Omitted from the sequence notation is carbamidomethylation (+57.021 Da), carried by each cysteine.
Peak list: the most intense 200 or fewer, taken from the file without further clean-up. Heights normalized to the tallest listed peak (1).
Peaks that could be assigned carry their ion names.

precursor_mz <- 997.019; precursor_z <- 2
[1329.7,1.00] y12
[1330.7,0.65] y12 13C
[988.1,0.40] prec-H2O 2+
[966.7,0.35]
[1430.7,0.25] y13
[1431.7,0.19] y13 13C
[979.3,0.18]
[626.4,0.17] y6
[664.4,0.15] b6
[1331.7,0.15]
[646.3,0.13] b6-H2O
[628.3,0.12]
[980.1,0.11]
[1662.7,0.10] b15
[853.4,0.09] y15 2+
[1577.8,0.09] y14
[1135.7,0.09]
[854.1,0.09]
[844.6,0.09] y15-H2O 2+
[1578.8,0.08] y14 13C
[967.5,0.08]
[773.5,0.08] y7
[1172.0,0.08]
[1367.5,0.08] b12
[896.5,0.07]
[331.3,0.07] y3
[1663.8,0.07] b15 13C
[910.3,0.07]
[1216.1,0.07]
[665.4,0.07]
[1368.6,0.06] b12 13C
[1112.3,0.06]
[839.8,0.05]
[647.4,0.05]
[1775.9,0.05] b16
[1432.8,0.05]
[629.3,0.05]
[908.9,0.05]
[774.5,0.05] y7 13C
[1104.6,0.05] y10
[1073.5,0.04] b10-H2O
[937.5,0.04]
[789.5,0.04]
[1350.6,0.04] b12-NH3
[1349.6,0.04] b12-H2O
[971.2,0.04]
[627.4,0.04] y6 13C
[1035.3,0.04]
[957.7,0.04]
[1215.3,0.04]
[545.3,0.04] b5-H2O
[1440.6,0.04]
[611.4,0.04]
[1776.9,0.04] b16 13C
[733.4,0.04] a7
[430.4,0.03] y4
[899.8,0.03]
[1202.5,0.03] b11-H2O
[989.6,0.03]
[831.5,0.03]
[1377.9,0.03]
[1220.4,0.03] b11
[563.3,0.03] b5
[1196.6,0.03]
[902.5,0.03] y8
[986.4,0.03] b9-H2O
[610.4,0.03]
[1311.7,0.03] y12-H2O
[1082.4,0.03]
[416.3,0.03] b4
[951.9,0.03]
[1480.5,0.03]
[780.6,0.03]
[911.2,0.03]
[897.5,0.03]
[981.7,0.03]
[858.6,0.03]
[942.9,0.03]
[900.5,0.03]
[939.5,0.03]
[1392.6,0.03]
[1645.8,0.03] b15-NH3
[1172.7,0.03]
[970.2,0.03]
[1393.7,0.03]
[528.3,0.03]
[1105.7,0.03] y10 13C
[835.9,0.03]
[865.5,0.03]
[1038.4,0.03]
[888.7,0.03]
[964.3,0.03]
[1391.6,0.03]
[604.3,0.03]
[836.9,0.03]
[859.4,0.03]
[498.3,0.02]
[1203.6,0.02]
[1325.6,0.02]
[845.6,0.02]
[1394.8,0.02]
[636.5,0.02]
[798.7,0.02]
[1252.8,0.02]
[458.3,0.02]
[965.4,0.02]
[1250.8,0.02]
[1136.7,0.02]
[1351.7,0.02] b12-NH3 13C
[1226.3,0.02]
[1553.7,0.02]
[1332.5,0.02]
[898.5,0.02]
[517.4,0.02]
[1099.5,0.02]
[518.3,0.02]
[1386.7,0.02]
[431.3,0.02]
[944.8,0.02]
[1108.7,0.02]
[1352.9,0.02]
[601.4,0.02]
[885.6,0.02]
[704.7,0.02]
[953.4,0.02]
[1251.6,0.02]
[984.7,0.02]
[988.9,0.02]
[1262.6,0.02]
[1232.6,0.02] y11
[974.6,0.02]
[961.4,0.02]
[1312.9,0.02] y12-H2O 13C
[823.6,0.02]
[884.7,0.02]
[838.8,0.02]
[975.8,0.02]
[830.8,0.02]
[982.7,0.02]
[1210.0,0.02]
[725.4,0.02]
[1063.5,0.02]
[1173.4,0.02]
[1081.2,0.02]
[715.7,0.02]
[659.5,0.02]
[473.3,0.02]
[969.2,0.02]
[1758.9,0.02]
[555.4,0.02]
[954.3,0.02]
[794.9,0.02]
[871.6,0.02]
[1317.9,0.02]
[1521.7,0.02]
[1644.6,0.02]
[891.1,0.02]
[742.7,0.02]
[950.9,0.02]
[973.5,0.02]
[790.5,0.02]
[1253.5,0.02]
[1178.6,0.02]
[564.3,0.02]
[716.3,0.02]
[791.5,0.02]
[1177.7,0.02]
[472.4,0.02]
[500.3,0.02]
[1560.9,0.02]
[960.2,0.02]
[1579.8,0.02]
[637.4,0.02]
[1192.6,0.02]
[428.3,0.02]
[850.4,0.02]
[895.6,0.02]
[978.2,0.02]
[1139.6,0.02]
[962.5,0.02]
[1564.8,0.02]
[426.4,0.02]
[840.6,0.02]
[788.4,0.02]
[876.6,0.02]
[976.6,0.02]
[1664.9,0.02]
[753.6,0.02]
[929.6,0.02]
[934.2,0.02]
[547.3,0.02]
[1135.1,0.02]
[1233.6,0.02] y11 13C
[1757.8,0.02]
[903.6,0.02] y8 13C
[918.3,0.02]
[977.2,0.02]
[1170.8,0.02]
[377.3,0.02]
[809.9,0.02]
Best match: SSIQFTPQDSEFPVVLAK
Match confidence: 99%
Mods: none
Formula: C91H141N21O29
Explained intensity: 48%
Bond coverage: 12 of 17
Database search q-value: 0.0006
Precursor neutral mass: 1992.023 Da
Residues whose order the peaks leave open: S1-I3, D9-S10, P13-V14, A17-K18

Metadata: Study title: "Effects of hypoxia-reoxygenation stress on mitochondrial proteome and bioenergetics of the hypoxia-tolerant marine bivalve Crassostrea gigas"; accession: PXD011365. Organism(s): Magallana gigas. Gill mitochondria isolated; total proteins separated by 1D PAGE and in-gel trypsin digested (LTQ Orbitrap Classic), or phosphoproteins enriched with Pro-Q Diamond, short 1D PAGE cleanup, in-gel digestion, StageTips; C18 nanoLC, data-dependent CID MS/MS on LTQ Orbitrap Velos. The protease here was trypsin. MS2 resolution: low (0.5 m/z tolerance).